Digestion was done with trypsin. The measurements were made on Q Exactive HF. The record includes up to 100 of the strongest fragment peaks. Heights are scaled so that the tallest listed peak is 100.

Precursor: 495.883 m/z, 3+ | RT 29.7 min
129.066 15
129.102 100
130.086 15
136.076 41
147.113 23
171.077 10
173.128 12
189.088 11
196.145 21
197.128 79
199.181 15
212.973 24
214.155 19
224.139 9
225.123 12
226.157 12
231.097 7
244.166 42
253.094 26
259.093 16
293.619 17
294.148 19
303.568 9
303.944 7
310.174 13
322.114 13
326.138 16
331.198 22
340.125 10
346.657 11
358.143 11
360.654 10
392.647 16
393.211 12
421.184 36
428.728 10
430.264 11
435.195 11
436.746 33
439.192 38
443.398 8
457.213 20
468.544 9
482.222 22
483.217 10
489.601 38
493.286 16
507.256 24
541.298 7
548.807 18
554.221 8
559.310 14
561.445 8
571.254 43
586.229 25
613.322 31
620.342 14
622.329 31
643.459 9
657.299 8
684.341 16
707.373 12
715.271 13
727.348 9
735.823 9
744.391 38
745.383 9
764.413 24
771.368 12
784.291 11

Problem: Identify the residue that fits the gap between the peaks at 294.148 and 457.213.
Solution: For a gap of 163.065, the match is tyrosine (Y), with residue mass 163.063.

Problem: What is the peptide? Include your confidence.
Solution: DHSVM[+15.9949]ESLNYM[+15.9949]K (very strong, 99%)

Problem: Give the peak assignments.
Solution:
147.11	y_1 +K
294.15	y_2 +M[+15.9949]
457.21	y_3 +Y
571.25	y_4 +N
684.34	y_5 +L
771.37	y_6 +S
253.09	b_2 +DH
340.13	b_3 +S
439.19	b_4 +V
586.23	b_5 +M[+15.9949]
293.62	b_5++
715.27	b_6 +E
358.14	b_6++
129.10	y_1-H2O
130.09	y_1-NH3
393.21	y_3-CH4SO
507.26	y_4-CH4SO
554.22	y_4-NH3
620.34	y_5-CH4SO
707.37	y_6-CH4SO
322.11	b_3-H2O
421.18	b_4-H2O
784.29	b_7-H2O
392.65	b_7-H2O++
136.08	immonium Y
Likely interfering peptide: QIEELKGQEVSPK (3+), giving y_2 244.17, y_3 331.20, y_4 430.26, y_5 559.31, b_5 613.32, y_7 744.39